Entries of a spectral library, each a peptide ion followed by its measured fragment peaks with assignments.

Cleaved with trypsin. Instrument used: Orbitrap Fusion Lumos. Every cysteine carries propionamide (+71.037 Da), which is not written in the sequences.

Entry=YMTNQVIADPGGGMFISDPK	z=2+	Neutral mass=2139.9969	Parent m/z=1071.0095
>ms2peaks
  178.324,52
  216.098,4 <int. TN>
  219.112,4
  226.081,5
  226.156,4 <y2-H2O+>
  233.124,4
  243.109,14 <int. NQ>
  244.166,34 <y2+>
  267.117,14 <a2+>
  295.112,9 <b2+>
  327.133,4 <int. DPGG>
  342.178,10 <int. NQV>
  344.157,19 <int. TNQ>
  390.017,4
  396.162,7 <b3+>
  398.206,4
  400.167,6 <int. PGGGM>
  426.200,5
  443.224,10 <int. TNQV>
  446.224,10 <y4+>
  510.200,5 <b4+>
  527.227,5
  547.233,12 <int. PGGGMF>
  555.435,4
  559.307,8 <y5+>
  574.266,5
  586.230,4
  603.225,4
  621.234,13 <b5-NH3+>
  638.258,12 <b5+>
  660.320,10
  662.268,5
  692.299,7
  699.314,5
  702.313,4
  703.279,4
  706.375,8 <y6+>
  709.338,5 <a6+>
  719.316,6 <b6-H2O+>
  720.303,7 <b6-NH3+>
  733.299,5
  737.336,12 <b6+>
  747.347,7
  775.347,4
  837.423,4 <y7+>
  844.371,9
  846.380,11
  862.379,70
  894.440,4 <y8+>
  959.457,5
  977.410,16
  1008.486,8 <y10+>
  1022.456,4
  1048.441,9
  1094.589,5
  1105.536,100 <y11+>
  1161.530,10
  1220.569,19 <y12+>
  1291.599,29 <y13+>
  1355.531,4
  1404.686,27 <y14+>
  1503.772,9 <y15+>
  1504.744,5
  1898.533,4
Assignment confidence: firm

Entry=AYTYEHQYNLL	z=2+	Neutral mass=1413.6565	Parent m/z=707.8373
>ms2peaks
  129.103,15
  130.086,12
  132.102,9 <y1+>
  136.076,86 <Imm-Y>
  147.113,16
  157.085,21
  178.321,40
  185.080,47
  186.088,16
  195.077,15
  200.140,11
  207.113,100 <a2+>
  228.135,9
  230.114,57
  235.108,39 <b2+>
  237.124,13
  245.186,23 <y2+>
  266.125,12
  278.154,17
  313.150,10
  322.188,9
  336.157,13 <b3+>
  343.198,13
  422.688,9
  488.715,10
  501.720,13
  510.724,25
  514.727,11
  523.732,21
  531.225,11
  532.737,12
  543.233,16 <int. HQYN>
  546.270,21
  558.236,9
  576.740,14 <b9-H2O++>
  588.270,9
  590.298,53
  591.294,9
  639.957,9
  644.301,12
  659.283,15
  703.390,11
  737.325,9 <a6+>
  765.323,12 <b6+>
  782.344,11
  822.346,16
  835.354,13
  860.394,9
  873.393,12
  875.374,10 <b7-H2O+>
  882.408,12
  888.462,19
  893.381,32 <b7+>
  895.411,13
  908.406,10
  936.385,32
  939.472,12
  950.377,9
  1049.470,13
  1056.443,29 <b8+>
  1142.484,10
  1153.473,10
  1163.538,13 <y9-NH3+>
  1170.487,59 <b9+>
Assignment confidence: firm

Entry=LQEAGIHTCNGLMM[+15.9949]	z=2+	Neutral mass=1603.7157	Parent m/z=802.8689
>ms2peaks
  128.365,4
  129.674,5
  131.118,13
  136.076,6
  166.040,7
  166.053,84 <y1+>
  178.307,21
  178.327,67
  192.070,18
  193.098,8
  201.124,6
  202.235,6
  214.156,6 <a2+>
  221.093,8
  224.042,24
  225.123,11 <b2-NH3+>
  233.095,10 <y2-CH4SO+>
  233.127,6
  242.151,24 <b2+>
  297.094,64 <y2+>
  305.114,7
  308.122,6
  334.177,17
  364.188,100
  371.196,7 <b3+>
  382.198,10
  421.210,7
  451.220,10
  488.858,7
  632.809,9
  749.397,12 <b7+>
  784.393,13
  800.797,6
  850.432,8
  906.505,8
  954.406,14
  1195.556,21 <b11+>
  1280.641,17
  1292.582,9
  1308.627,34
  1439.688,9 <b13+>
Assignment confidence: good

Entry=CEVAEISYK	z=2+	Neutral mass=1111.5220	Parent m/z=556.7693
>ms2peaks
  129.048,6
  129.102,20 <y1-H2O+>
  130.032,36
  130.086,13 <y1-NH3+>
  136.076,17 <Imm-Y>
  142.032,5
  147.059,55 <a1+>
  147.113,36 <y1+>
  158.027,17
  170.027,5
  171.077,16
  171.113,12 <int. VA>
  178.312,9
  178.332,5
  181.061,5
  199.072,31
  201.087,26 <int. AE>
  201.124,8 <int. IS>
  205.064,12
  213.070,17
  223.109,8
  233.060,5
  241.065,9
  259.075,6
  276.102,98 <a2+>
  283.130,16
  286.086,5 <b2-H2O+>
  287.070,12
  292.167,5 <y2-H2O+>
  300.156,37 <int. EVA>
  304.097,88 <b2+>
  310.177,49 <y2+>
  312.156,10 <int. EIS-H2O>
  314.172,8 <int. AEI>
  330.167,6 <int. EIS>
  354.167,31
  358.144,5
  369.179,5
  375.170,5 <a3+>
  383.195,15
  385.246,5
  386.140,6
  397.210,100 <y3+>
  401.204,9 <int. AEIS>
  403.166,23 <b3+>
  411.190,7
  413.241,6 <int. VAEI>
  429.200,9 <int. EVAE>
  474.202,5 <b4+>
  482.262,5
  483.210,37
  500.273,5
  510.294,44 <y4+>
  532.244,5
  596.296,9
  621.324,7 <y5-H2O+>
  639.338,29 <y5+>
  665.318,7
  710.374,74 <y6+>
  809.443,78 <y7+>
  920.478,10 <y8-H2O+>
  938.488,21 <y8+>
  974.493,7
  992.496,100
Assignment confidence: firm